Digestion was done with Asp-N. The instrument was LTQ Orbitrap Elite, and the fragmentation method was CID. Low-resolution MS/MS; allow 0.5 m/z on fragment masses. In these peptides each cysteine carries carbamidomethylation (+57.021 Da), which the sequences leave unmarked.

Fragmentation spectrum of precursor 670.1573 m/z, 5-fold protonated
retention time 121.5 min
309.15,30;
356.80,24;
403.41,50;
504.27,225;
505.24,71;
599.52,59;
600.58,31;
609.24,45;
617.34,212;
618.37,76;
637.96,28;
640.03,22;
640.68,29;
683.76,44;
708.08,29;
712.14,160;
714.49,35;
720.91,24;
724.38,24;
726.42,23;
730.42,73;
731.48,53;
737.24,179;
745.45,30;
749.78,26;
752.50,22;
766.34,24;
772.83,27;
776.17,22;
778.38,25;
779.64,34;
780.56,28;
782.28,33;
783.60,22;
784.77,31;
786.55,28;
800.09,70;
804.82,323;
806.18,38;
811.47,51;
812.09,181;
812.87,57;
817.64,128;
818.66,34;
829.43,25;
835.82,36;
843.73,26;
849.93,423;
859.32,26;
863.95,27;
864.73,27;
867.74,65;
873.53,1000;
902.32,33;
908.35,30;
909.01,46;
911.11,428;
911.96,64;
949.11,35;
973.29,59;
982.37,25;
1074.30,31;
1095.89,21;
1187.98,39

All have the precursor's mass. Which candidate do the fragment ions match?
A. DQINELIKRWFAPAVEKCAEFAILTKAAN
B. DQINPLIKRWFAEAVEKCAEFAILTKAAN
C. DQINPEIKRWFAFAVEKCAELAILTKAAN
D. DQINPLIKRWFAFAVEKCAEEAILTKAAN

Selected: C, DQINPEIKRWFAFAVEKCAELAILTKAAN. Count of matched b and y ions: 16 for A, 14 for B, 20 for C and 13 for D.

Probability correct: 99%
Peak assignments:
504.27 → y5
505.24 → y5+i
617.34 → y6
618.37 → y6+i
730.42 → y7
812.09 → b20^3
849.93 → b14-H2O^2 or b21^3
873.53 → b22^3
911.11 → b23^3